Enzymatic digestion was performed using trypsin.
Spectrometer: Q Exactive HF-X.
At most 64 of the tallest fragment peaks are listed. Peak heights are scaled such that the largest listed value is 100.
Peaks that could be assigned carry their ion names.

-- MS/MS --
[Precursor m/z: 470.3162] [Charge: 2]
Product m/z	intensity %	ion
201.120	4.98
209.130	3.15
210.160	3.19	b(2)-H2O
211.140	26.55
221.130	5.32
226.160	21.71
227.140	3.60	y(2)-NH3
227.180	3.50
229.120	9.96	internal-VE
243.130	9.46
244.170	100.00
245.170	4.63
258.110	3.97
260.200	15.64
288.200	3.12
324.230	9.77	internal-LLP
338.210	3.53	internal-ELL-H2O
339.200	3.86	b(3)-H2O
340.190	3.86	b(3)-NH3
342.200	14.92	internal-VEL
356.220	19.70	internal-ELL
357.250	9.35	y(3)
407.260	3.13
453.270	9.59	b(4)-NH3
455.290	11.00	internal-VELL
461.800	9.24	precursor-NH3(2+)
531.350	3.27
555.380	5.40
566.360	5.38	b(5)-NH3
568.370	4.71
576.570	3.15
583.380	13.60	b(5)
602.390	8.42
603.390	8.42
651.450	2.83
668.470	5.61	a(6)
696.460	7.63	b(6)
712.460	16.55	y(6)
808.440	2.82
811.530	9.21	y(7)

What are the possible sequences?
1. KVELLLPK (confidence 0.98)

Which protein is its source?
Mitochondrial pyruvate carrier 2 (Mpc2, P38718), residues 19 to 26; it is shared, with other genes numbering 1.